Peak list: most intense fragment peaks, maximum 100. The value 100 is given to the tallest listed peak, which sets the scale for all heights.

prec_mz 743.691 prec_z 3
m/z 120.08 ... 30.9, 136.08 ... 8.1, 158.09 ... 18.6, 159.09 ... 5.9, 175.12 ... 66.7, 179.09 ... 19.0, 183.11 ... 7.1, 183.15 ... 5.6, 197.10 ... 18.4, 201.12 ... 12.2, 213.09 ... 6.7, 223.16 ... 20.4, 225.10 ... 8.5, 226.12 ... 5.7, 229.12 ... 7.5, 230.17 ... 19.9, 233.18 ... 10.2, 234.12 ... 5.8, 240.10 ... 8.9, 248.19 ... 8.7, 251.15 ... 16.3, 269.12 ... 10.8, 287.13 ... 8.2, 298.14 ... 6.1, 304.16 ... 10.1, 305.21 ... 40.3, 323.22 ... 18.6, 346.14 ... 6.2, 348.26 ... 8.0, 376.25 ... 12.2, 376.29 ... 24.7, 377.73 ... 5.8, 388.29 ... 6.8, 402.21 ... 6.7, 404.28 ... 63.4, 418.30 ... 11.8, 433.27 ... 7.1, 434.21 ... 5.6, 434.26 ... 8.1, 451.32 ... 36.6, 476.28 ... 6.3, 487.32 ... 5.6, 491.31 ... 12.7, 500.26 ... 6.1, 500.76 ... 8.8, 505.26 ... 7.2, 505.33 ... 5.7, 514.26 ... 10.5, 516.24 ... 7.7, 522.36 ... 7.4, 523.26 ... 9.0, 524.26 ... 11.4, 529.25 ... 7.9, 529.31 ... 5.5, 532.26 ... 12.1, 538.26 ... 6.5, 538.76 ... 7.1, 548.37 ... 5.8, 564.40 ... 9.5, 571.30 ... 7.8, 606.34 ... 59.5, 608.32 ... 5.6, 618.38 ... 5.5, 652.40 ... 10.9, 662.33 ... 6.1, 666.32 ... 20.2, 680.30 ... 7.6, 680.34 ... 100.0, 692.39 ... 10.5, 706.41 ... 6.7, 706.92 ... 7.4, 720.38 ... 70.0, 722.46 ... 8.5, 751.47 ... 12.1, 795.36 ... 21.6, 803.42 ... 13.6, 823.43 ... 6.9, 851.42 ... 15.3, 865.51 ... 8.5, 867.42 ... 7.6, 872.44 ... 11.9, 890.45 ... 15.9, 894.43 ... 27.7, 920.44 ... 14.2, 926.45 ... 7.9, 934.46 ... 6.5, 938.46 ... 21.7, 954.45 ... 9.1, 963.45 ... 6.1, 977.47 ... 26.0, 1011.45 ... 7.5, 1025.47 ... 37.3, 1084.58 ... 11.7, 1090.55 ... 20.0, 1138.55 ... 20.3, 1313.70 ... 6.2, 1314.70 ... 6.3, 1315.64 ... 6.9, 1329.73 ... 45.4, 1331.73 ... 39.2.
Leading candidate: (tmtpro)-VSDNM(ox)SHLMVDFTQER, highly likely
Mods: a TMTpro tag on the N-terminus and oxidation on M5
Elemental formula: C87[13C]7H150N24[15N]2O32S2
Theoretical neutral mass: 2228.0526 Da
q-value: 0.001
Neutral mass: 2228.051 Da
Order not shown by the fragments: F12-Q14
Explained peaks:
* 175.12 = y1
* 304.16 = y2
* 680.34 = y5
* 795.36 = y6
* 894.43 = y7
* 1025.47 = y8
* 1138.55 = y9
* 404.28 = b1
* 491.31 = b2
* 606.34 = b3
* 720.38 = b4
* 867.42 = b5
* 954.45 = b6
* 963.45 = b14 2+
* 158.09 = y1-NH3
* 287.13 = y2-NH3
* 516.24 = y4-NH3
* 662.33 = y5-H2O
* 803.42 = b5-CH4SO
* 890.45 = b6-CH4SO
* 376.29 = a1
* 692.39 = a4
* 926.45 = a6
* 197.10 = internal-SH-CO
* 223.16 = internal-HL-CO
* 225.10 = internal-SH
* 251.15 = internal-HL
* 120.08 = immonium F
* 305.21 = cleaved tag

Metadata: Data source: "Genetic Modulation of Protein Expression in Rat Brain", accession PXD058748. The sample was taken from Rattus norvegicus. Protein cleavage by trypsin. For these measurements the instrument was Orbitrap Fusion and fragmentation was done by HCD.